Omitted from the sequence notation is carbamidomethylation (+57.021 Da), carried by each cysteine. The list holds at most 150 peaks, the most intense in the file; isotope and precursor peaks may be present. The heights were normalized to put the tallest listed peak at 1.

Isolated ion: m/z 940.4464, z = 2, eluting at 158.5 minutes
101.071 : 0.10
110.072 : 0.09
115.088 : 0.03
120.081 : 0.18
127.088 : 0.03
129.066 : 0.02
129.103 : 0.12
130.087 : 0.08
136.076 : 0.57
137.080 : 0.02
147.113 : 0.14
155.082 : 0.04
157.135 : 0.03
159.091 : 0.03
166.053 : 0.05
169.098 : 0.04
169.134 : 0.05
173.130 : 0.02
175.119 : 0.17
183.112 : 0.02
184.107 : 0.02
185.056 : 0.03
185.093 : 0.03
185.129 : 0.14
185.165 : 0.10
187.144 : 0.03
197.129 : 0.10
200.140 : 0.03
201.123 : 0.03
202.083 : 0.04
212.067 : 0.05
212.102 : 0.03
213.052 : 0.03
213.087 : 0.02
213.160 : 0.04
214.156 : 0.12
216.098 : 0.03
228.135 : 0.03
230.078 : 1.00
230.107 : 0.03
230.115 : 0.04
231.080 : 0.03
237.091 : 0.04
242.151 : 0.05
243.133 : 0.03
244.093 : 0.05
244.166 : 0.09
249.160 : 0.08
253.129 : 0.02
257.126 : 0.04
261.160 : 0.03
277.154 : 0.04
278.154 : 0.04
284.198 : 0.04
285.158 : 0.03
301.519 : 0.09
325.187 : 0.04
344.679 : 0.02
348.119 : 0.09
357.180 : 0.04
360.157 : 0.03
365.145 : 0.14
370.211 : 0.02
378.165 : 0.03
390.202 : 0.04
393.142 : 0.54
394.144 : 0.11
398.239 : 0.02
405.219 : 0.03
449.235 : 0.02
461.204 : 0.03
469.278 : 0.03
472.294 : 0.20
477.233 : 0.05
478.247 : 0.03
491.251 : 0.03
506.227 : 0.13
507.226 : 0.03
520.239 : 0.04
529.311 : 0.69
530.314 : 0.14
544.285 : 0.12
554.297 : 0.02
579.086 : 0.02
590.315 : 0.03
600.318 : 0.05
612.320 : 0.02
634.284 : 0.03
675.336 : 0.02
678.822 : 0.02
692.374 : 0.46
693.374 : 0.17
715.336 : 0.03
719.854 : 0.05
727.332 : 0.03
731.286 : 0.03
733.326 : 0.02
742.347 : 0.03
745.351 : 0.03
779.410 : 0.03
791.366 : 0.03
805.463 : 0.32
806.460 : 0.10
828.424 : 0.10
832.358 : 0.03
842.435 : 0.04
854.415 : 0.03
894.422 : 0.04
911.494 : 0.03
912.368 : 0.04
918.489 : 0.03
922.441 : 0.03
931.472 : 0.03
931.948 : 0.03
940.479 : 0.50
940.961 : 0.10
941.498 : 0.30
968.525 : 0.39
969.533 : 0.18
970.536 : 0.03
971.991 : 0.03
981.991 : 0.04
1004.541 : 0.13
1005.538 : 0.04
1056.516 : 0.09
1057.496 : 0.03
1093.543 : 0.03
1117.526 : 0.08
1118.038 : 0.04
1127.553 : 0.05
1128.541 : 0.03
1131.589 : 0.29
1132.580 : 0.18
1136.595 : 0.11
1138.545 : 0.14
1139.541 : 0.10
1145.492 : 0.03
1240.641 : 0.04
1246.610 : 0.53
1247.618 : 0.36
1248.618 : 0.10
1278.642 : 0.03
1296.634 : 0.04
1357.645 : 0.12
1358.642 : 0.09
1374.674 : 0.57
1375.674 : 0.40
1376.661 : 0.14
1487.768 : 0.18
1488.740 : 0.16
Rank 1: DNYLQDYYLYGPSLR
Assignment confidence: 99%
Modified residues: none | Calculated monoisotopic mass: 1878.8788 Da | Precursor error: -0.3 ppm | Share of listed intensity explained: 61% | Backbone bonds with an ion: 11 of 14 | Protein match: ATP-dependent RNA helicase DHX30 (DHX30, Q5ZI74) | Taxon: Gallus gallus
Fragment annotation:
- 101.071: immonium Q
- 127.088: int GP-CO
- 136.076: immonium Y
- 137.080: immonium Y M+1
- 155.082: int GP
- 173.130: int SL-CO
- 175.119: y1
- 183.112: int SL-H2O
- 185.093: int PS
- 201.123: int SL
- 202.083: a2
- 212.067: b2-H2O
- 213.052: b2-NH3
- 214.156: int LQ-CO
- 216.098: int QD-CO
- 230.078: b2
- 231.080: b2 M+1
- 242.151: int LQ
- 244.093: int QD
- 249.160: int YL-CO
- 277.154: int YL
- 357.180: int LQD
- 365.145: a3
- 393.142: b3
- 394.144: b3 M+1
- 472.294: y4
- 506.227: b4
- 507.226: b4 M+1
- 520.239: int YLQD
- 529.311: y5
- 530.314: y5 M+1
- 634.284: b5
- 692.374: y6
- 693.374: y6 M+1
- 805.463: y7
- 806.460: y7 M+1
- 912.368: b7
- 931.948: precursor-NH3^2
- 968.525: y8
- 969.533: y8 M+1
- 970.536: y8 M+2
- 1131.589: y9
- 1246.610: y10
- 1247.618: y10 M+1
- 1248.618: y10 M+2
- 1357.645: y11-NH3
- 1358.642: y11-NH3 M+1
- 1374.674: y11
- 1375.674: y11 M+1
- 1487.768: y12

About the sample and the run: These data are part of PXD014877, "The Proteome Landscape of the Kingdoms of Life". The sample: organism: Gallus gallus; fraction: high-pH fraction 7. The peptides result from digestion with trypsin. Instrument: Q Exactive; fragmentation: HCD.